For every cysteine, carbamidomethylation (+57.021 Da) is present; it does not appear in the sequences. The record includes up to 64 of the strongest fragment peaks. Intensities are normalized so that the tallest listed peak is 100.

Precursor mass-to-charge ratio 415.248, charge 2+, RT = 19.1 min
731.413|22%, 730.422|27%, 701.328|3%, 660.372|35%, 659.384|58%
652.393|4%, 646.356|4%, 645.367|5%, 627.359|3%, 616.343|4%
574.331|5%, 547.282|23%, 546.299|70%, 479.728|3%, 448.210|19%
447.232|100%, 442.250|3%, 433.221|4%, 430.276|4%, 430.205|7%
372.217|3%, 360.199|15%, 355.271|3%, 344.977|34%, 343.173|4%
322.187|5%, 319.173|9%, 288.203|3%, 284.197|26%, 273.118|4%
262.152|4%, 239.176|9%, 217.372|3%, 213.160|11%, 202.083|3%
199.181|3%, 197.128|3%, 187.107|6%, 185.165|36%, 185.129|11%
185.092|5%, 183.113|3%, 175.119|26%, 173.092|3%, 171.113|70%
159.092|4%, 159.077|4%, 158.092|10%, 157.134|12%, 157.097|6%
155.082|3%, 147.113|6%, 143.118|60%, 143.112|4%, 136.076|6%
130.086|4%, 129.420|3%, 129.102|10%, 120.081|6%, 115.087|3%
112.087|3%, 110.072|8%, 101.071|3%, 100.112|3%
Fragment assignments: 175.119 = y1 +R, 360.199 = y4 +GGA, 447.232 = y5 +S, 546.299 = y6 +V, 659.384 = y7 +L, 730.422 = y8 +A, 171.113 = b2 +VA, 284.197 = b3 +L, 158.092 = y1-NH3, 343.173 = y4-NH3, 430.205 = y5-NH3, 143.118 = a2, 157.134 = AL-CO internal, 185.129 = AL internal, 185.165 = LV-CO internal, 187.107 = VS internal, 202.083 = SGG internal, 213.160 = LV internal, 273.118 = SGGA internal, 112.087 = imm(R-NH3)
Assignment: VALVSGGAR
Match confidence: 0.99
Mods: none; Formula: C35H64N12O11; Monoisotopic mass: 828.4818 Da; Share of listed intensity explained: 65%; Bond coverage: 6 of 8; Taxon: Mycobacterium tuberculosis; Neutral mass: 828.481 Da

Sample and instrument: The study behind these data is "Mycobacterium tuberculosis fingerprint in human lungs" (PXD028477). Organisms in this study: Homo sapiens and Mycobacterium tuberculosis H37Rv. Proteins were proteolysed with trypsin. Acquisition was done on Q Exactive HF-X.